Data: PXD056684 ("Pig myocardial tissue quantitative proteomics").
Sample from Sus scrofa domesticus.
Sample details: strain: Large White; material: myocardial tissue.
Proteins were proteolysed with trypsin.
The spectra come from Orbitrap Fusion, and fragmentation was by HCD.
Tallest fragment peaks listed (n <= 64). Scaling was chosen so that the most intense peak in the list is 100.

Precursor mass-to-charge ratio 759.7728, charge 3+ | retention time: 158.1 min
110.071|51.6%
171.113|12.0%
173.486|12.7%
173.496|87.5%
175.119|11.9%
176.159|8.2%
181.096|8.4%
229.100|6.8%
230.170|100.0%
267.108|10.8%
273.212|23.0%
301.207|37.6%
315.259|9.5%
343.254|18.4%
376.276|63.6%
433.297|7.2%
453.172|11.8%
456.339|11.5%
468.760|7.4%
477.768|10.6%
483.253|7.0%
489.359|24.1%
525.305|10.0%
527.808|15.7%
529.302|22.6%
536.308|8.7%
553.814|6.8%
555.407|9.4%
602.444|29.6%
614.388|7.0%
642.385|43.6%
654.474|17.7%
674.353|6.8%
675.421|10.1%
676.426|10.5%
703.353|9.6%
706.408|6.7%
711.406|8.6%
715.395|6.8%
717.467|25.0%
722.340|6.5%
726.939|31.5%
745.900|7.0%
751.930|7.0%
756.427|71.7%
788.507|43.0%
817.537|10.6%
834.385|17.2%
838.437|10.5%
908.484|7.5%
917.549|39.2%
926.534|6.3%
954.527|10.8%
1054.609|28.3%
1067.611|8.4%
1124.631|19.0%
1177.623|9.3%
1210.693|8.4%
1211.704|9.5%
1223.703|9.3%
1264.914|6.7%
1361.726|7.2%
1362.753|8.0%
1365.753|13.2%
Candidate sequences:
  (tmt)-APMLNPTLGVHEADLLK(tmt) - 0.99
Matched intensity: 63%
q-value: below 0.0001
Stretches of unproven order: P2-M3, P6-T7
Matched peaks:
110.071|51.6% = Imm-H
171.113|12.0% = internal LG
173.486|12.7% = unknown
173.496|87.5% = unknown
175.119|11.9% = unknown
176.159|8.2% = unknown
181.096|8.4% = unknown
229.100|6.8% = internal PM
230.170|100.0% = whole tag
267.108|10.8% = internal HE
273.212|23.0% = a1+
301.207|37.6% = b1+
315.259|9.5% = unknown
343.254|18.4% = unknown
376.276|63.6% = y1+
433.297|7.2% = unknown
453.172|11.8% = internal HEAD
456.339|11.5% = unknown
468.760|7.4% = unknown
477.768|10.6% = unknown
483.253|7.0% = unknown
489.359|24.1% = y2+
525.305|10.0% = unknown
527.808|15.7% = y7++
529.302|22.6% = b3+
536.308|8.7% = unknown
553.814|6.8% = unknown
555.407|9.4% = unknown
602.444|29.6% = y3+
614.388|7.0% = a4+
642.385|43.6% = b4+
654.474|17.7% = unknown
674.353|6.8% = unknown
675.421|10.1% = unknown
676.426|10.5% = unknown
703.353|9.6% = unknown
706.408|6.7% = unknown
711.406|8.6% = unknown
715.395|6.8% = unknown
717.467|25.0% = y4+
722.340|6.5% = unknown
726.939|31.5% = unknown
745.900|7.0% = unknown
751.930|7.0% = unknown
756.427|71.7% = b5+
788.507|43.0% = y5+
817.537|10.6% = unknown
834.385|17.2% = unknown
838.437|10.5% = b14++
908.484|7.5% = unknown
917.549|39.2% = y6+
926.534|6.3% = a7+
954.527|10.8% = b7+
1054.609|28.3% = y7+
1067.611|8.4% = b8+
1124.631|19.0% = b9+
1177.623|9.3% = unknown
1210.693|8.4% = y9+
1211.704|9.5% = y9+ 13C
1223.703|9.3% = b10+
1264.914|6.7% = unknown
1361.726|7.2% = unknown
1362.753|8.0% = unknown
1365.753|13.2% = unknown